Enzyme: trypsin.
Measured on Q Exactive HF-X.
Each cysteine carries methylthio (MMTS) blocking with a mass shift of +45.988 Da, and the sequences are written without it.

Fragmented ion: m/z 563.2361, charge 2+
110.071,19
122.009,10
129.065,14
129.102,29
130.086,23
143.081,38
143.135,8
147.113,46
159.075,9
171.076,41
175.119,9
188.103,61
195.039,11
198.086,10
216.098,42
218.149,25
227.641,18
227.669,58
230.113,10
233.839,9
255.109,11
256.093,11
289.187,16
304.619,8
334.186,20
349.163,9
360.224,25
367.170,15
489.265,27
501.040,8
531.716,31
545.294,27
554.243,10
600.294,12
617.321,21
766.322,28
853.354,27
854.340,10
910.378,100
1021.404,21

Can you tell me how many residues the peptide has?
Residue count: 11.

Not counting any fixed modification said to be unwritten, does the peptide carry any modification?
No.

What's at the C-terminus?
Lysine, K.

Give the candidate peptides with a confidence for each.
NTGSCQEAAAK
How sure: 99%

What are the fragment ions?
147.113: y1+; 218.149: y2+; 289.187: y3+; 360.224: y4+; 489.265: y5+; 617.321: y6+; 766.322: y7+; 853.354: y8+; 910.378: y9+; 216.098: b2+; 129.102: y1-H2O+; 130.086: y1-NH3+; 600.294: y6-NH3+; 198.086: b2-H2O+; 255.109: b3-H2O+; 256.093: b3-NH3+; 188.103: a2+; 143.081: internal AA; 159.075: internal TG

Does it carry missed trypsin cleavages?
None present.